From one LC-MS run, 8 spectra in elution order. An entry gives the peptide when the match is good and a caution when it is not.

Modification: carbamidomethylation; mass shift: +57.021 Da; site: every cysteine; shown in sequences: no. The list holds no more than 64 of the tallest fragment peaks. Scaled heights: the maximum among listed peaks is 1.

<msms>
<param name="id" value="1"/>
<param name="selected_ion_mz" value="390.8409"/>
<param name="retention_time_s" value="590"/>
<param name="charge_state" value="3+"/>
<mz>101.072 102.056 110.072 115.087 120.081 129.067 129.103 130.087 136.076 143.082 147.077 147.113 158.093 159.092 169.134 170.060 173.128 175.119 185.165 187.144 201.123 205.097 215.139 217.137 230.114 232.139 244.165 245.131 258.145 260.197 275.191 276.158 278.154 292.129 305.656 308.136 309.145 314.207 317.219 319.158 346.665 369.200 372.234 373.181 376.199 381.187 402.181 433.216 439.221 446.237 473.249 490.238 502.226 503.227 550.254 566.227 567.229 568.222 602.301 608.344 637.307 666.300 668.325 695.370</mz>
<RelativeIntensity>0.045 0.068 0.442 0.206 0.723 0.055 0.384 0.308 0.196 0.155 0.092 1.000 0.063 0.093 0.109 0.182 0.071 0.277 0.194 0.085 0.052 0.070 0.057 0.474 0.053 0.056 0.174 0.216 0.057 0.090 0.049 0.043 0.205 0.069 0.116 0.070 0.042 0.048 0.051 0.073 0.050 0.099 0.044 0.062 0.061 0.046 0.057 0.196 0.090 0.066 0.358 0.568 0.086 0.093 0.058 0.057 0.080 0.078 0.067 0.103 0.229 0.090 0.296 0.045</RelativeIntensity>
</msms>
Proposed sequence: WYEGEHHGR (tentative)
Ion assignments:
* 102.056 = immonium E
* 110.072 = immonium H
* 136.076 = immonium Y
* 158.093 = y1-NH3
* 159.092 = immonium W
* 175.119 = y1
* 232.139 = y2
* 309.145 = y5-H2O++
* 346.665 = y6++
* 369.200 = y3
* 402.181 = y7-H2O++

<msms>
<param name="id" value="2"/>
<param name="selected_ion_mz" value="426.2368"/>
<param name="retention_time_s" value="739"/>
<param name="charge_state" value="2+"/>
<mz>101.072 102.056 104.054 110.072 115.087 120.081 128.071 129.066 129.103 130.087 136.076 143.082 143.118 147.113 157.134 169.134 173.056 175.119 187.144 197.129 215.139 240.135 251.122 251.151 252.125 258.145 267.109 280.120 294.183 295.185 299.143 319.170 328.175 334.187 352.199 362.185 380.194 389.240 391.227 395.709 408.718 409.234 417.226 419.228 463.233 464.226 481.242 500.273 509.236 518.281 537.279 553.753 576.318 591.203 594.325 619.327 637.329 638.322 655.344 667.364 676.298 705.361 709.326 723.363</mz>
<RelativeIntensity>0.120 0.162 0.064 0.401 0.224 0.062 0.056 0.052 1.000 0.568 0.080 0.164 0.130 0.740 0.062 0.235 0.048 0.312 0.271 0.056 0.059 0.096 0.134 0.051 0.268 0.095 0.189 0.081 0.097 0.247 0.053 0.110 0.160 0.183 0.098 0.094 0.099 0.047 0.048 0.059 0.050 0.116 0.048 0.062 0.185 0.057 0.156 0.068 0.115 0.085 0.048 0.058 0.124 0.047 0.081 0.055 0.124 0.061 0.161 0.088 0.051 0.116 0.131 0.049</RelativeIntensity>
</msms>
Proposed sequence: unknown

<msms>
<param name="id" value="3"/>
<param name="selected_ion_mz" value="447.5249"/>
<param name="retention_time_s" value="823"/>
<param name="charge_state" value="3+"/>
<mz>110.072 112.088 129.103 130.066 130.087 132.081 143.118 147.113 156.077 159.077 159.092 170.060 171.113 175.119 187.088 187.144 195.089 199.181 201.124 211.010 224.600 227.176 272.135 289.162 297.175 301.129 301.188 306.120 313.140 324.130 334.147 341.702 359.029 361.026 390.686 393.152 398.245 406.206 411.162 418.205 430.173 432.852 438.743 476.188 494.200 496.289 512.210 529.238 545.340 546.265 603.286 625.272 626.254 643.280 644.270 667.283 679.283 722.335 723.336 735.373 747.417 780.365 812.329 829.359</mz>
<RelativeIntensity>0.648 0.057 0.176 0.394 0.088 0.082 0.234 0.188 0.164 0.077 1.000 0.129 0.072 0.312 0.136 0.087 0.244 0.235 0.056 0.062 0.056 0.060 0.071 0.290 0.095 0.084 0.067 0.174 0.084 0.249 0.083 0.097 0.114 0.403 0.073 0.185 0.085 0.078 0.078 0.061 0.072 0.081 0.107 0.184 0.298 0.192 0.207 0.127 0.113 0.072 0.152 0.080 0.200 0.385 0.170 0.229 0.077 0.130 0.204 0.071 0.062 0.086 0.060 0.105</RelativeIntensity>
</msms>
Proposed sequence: HGESTWN(-nh3)QENR (fair) or HGESTWNQ(-nh3)ENR (speculative)
Ion assignments (first sequence):
* 110.072 = immonium H
* 112.088 = immonium R-NH3
* 159.092 = immonium W
* 175.119 = y1
* 195.089 = b2
* 272.135 = y2-NH3
* 289.162 = y2
* 306.120 = b3-H2O
* 313.140 = y5-H2O++
* 324.130 = b3
* 393.152 = b4-H2O
* 411.162 = b4
* 418.205 = y3
* 494.200 = b5-H2O
* 512.210 = b5
* 529.238 = y4-NH3
* 546.265 = y4
* 625.272 = y5-H2O
* 626.254 = y5-NH3
* 643.280 = y5
* 812.329 = y6-NH3
* 829.359 = y6

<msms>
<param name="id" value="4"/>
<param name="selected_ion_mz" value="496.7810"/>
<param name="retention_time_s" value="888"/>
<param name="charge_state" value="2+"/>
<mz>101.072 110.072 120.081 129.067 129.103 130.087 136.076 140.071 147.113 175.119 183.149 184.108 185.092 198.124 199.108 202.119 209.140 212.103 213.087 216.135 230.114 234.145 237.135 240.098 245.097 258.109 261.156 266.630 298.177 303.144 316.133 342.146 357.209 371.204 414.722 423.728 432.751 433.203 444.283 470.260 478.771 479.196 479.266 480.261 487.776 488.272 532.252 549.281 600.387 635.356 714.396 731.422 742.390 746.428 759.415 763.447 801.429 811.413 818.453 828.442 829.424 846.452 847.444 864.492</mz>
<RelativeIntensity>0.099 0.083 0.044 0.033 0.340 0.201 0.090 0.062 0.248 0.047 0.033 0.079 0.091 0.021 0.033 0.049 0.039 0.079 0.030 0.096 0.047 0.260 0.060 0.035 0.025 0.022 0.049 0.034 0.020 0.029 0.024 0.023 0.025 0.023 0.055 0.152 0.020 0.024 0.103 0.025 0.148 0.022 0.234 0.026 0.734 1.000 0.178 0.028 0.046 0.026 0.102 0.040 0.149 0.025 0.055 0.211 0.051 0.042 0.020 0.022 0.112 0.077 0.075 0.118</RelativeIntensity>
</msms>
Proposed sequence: QTYRPLSK (firm)
Order not fixed by the main ion series: P5-L6
Ion assignments:
* 101.072 = a1
* 129.103 = y1-H2O
* 130.087 = y1-NH3
* 136.076 = immonium Y
* 147.113 = y1
* 202.119 = a2
* 212.103 = b2-H2O
* 213.087 = b2-NH3
* 216.135 = y2-H2O
* 230.114 = b2
* 234.145 = y2
* 266.630 = b4-NH3++
* 298.177 = internal-PLS
* 371.204 = b6-H2O++
* 414.722 = b7-H2O++
* 423.728 = b7++
* 432.751 = y7++
* 444.283 = y4
* 487.776 = prec-H2O++
* 488.272 = prec-NH3++
* 532.252 = b4-NH3
* 549.281 = b4
* 600.387 = y5
* 731.422 = a6
* 742.390 = b6-NH3
* 746.428 = y6-NH3
* 759.415 = b6
* 763.447 = y6
* 818.453 = a7
* 828.442 = b7-H2O
* 829.424 = b7-NH3
* 846.452 = b7
* 864.492 = y7

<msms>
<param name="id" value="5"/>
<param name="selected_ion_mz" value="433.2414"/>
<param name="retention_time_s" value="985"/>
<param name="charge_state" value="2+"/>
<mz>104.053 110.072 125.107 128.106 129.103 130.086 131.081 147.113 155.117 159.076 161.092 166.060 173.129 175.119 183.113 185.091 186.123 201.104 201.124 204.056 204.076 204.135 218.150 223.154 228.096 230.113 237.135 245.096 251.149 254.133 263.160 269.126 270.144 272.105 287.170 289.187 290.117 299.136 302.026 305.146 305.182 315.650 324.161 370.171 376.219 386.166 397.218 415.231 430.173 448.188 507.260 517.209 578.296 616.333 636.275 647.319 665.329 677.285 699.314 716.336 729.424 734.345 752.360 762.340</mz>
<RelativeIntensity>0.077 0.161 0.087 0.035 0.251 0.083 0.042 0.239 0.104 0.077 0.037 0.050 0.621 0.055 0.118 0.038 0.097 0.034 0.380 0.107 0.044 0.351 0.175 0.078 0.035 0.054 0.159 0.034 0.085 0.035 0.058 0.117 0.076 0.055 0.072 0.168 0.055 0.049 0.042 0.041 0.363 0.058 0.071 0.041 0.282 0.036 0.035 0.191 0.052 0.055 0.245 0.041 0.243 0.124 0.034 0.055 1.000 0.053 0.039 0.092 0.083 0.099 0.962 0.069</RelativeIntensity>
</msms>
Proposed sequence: AKSQKM(ox)R at M+1 (firm)
Order not fixed by the main ion series: K5-M6
Ion assignments:
* 104.053 = immonium M
* 175.119 = y1
* 183.113 = b2-NH3
* 263.160 = b5-H2O++
* 270.144 = b3-NH3
* 287.170 = b3
* 324.161 = y5-H2O++
* 397.218 = y6++
* 415.231 = b4
* 578.296 = y4
* 647.319 = y5-H2O
* 665.329 = y5

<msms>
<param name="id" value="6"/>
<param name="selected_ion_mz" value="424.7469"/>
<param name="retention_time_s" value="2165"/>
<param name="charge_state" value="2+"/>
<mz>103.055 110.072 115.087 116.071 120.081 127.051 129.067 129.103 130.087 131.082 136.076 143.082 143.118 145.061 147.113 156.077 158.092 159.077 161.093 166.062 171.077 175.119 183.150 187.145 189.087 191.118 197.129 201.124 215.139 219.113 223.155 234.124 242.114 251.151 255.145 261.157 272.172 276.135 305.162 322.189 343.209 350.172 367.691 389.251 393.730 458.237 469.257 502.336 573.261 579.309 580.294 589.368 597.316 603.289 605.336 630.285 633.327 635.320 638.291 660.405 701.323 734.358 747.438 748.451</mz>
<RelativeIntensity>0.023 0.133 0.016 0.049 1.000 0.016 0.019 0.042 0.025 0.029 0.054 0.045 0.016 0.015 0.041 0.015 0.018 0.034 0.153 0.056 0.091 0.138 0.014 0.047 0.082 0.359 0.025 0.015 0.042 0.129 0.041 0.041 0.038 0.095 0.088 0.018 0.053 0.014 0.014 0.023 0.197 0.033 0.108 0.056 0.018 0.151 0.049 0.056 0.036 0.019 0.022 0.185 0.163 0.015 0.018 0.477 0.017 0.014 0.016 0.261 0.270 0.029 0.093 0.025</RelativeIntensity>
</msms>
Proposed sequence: TSASLTIR (firm)
Order not fixed by the main ion series: T6-I7
Ion assignments:
* 158.092 = y1-NH3
* 161.093 = a2
* 171.077 = b2-H2O
* 175.119 = y1
* 189.087 = b2
* 242.114 = b3-H2O
* 389.251 = y3
* 502.336 = y4
* 589.368 = y5
* 660.405 = y6
* 747.438 = y7

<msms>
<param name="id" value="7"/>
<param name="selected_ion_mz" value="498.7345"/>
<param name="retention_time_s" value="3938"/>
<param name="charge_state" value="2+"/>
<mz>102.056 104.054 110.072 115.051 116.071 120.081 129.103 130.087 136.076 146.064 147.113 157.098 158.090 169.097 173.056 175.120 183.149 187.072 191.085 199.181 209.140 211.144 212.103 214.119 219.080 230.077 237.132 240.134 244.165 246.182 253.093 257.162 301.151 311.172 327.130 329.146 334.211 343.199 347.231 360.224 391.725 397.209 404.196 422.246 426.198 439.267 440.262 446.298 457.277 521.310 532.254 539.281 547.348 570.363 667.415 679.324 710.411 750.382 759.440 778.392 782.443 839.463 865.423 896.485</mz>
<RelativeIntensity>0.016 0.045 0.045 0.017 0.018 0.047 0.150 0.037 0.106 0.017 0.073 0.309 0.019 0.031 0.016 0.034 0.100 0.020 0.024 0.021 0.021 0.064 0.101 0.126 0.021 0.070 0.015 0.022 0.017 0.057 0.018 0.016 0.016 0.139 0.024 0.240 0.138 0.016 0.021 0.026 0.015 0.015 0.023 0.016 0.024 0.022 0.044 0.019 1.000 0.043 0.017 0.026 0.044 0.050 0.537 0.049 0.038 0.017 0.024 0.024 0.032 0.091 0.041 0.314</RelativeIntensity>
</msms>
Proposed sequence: MSVFQCPK (good)
Order not fixed by the main ion series: none
Ion assignments:
* 104.054 = immonium M
* 120.081 = immonium F
* 129.103 = y1-H2O
* 130.087 = y1-NH3
* 147.113 = y1
* 191.085 = a2
* 219.080 = b2
* 244.165 = y2
* 404.196 = y3
* 532.254 = y4
* 679.324 = y5
* 778.392 = y6
* 865.423 = y7

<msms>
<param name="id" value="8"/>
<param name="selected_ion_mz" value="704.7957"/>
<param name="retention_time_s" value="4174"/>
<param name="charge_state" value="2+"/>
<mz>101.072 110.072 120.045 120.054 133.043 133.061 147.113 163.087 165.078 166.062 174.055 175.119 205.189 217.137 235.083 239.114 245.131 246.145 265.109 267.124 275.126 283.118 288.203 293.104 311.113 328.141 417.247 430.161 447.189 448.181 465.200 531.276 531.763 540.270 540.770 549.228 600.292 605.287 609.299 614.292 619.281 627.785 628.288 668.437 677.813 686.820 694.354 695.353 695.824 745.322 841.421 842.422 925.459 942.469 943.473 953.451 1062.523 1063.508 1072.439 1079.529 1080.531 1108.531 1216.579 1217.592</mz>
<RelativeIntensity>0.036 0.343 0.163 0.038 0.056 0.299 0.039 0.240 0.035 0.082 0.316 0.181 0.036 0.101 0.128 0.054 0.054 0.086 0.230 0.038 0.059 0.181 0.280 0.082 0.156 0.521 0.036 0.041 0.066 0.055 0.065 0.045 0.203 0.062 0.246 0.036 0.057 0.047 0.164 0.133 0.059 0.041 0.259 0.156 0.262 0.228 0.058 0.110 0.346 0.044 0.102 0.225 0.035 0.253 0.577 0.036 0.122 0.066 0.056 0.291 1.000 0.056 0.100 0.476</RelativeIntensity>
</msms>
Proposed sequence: LMAGQEDSNGCIN (tentative)
Ion assignments:
* 101.072 = immonium Q
* 133.043 = immonium C(cam)
* 133.061 = y1
* 217.137 = a2
* 245.131 = b2
* 246.145 = y2
* 745.322 = b7

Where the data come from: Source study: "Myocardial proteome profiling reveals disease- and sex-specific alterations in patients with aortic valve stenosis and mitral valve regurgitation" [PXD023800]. This one is from Homo sapiens. Conditions of this sample: run type: pooled QC; method: Q Exactive HF-X, label-free data-dependent acquisition, unfractionated. The proteins had been digested by trypsin. Fragmented using HCD.